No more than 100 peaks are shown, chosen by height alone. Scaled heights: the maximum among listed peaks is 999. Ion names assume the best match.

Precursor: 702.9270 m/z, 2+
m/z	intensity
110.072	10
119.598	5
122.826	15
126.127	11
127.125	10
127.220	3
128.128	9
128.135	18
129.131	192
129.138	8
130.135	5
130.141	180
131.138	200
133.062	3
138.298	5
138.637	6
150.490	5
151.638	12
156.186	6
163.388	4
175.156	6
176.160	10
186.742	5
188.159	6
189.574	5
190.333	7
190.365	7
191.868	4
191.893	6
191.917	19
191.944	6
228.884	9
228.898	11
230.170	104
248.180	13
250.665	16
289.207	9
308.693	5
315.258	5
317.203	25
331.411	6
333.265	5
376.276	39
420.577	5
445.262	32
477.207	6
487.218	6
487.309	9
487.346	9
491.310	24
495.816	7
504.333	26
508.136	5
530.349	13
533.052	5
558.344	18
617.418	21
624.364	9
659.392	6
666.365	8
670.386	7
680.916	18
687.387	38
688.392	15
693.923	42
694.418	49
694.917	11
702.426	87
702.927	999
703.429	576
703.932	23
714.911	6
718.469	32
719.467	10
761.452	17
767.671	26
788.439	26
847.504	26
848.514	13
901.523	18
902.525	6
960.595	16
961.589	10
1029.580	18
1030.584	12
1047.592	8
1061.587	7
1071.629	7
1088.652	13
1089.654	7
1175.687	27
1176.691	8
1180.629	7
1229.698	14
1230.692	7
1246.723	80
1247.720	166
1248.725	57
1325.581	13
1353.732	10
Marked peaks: reporter at 126.127 | reporter at 127.125 | reporter at 128.128 | reporter at 128.135 | reporter at 129.131 | reporter at 129.138 | reporter at 130.135 | reporter at 130.141 | reporter at 131.138 | intact tag at 230.170 | a1 at 289.207 | b1 at 317.203 | y1 at 376.276 | b2 at 445.262 | y2-NH3 at 487.309 | y2 at 504.333 | a3 at 530.349 | b3 at 558.344 | y3 at 617.418 | a4 at 659.392 | b4 at 687.387 | b4 isotope at 688.392 | parent-H2O++ at 693.923 | parent-NH3++ at 694.418 | parent-NH3++ isotope at 694.917 | parent++ at 702.927 | parent++ isotope at 703.429 | parent++ 2nd isotope at 703.932 | y4 at 718.469 | y4 isotope at 719.467 | b5 at 788.439 | y5 at 847.504 | y5 isotope at 848.514 | b6 at 901.523 | b6 isotope at 902.525 | y6 at 960.595 | b7 at 1029.580 | b7 isotope at 1030.584 | y7-NH3 at 1071.629 | y7 at 1088.652 | y7 isotope at 1089.654
Ranked matches:
1. [TMT6plex]-SQLETLQK[TMT6plex], probability 99%
Elemental formula: C56[13C]8H111N13[15N]2O19 | Error: +0.3 ppm | Intensity explained: 77% | Measured neutral mass: 1403.839 Da | Residues whose order the peaks leave open: none

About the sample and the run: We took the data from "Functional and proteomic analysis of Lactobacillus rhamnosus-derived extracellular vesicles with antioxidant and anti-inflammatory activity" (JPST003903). Sample organism: Lacticaseibacillus rhamnosus. Experimental condition: strain: BS-Pro-8 (KCTC 15876BP); material: bacterial vesicles (extracellular vesicles and cell-derived vesicles, pooled); method: TMT 6-plex, nano-LC C18, Orbitrap Exploris 480; tmt channels: extracellular vesicles and cell-derived vesicles. The protease used was trypsin. Precursors were fragmented using HCD.